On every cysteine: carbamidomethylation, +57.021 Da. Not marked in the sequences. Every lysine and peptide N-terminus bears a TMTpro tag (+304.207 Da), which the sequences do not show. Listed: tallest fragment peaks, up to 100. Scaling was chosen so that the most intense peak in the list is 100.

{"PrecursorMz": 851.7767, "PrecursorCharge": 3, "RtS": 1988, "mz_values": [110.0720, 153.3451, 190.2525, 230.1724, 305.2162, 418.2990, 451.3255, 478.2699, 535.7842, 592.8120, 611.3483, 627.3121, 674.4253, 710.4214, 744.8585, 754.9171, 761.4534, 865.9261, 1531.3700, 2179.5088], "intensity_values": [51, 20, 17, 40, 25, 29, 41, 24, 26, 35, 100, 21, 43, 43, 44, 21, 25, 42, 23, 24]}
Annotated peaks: 611.3483 -> y2, 110.0720 -> immonium H, 744.8585 -> b12²⁺, 710.4214 -> y3, 674.4253 -> b4, 865.9261 -> b14²⁺, 451.3255 -> y1, 592.8120 -> b9²⁺, 418.2990 -> b1, 535.7842 -> b8²⁺, 761.4534 -> b5, 305.2162 -> cleaved tag, 478.2699 -> b7²⁺, 627.3121 -> b10-H2O²⁺
Interpretation: IGAQSHGDNSCGIEIVCK (99%)
Modified residues: only the fixed ones | Elemental formula: C94[13C]14H179N27[15N]4O35S2 | Precursor error: +4.3 ppm | Intensity explained: 79% | Cleavages seen: 11 of 17 | Taxon: Mus musculus | Neutral mass: 2552.308 Da | Residues the ladder does not order: G2-Q4, H6-G7, S10-G12, I13-E14

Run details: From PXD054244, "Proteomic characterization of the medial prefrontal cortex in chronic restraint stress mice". The sample was obtained from Mus musculus. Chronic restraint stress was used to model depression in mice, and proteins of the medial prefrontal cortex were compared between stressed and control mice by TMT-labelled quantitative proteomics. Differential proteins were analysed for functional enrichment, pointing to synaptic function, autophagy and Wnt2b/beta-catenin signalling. Sample details: material: medial prefrontal cortex. Proteins were proteolysed with trypsin. Acquired on Orbitrap Fusion Lumos.